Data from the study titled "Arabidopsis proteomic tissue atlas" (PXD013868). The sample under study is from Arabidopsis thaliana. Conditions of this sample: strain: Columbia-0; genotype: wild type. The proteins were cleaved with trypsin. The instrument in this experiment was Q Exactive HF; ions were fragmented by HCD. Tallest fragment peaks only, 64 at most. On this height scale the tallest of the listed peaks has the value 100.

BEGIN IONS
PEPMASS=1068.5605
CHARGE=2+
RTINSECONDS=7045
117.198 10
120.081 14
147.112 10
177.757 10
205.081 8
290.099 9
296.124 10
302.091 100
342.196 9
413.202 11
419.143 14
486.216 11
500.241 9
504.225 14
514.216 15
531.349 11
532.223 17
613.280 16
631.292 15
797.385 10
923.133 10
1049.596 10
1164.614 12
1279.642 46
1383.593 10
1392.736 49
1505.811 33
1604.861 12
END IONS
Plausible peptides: {"ESSDIVILDDNFASVATVLK": 0.90}
Modified residues: none; Formula: C94H154N22O34; Theoretical neutral mass: 2135.0998 Da; Error: +3.1 ppm; Explained intensity: 57%; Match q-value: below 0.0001; Order not shown by the fragments: E1-D4, N11-V15, A16-L19
Ions assigned: 120.081 [imm(F)], 147.112 [y1+], 290.099 [internal-SSD], 419.143 [b4+], 504.225 [a5+], 514.216 [b5-H2O+], 531.349 [y5+], 532.223 [b5+], 613.280 [b6-H2O+], 631.292 [b6+], 1049.596 [y10+], 1164.614 [y11+], 1279.642 [y12+], 1392.736 [y13+], 1505.811 [y14+]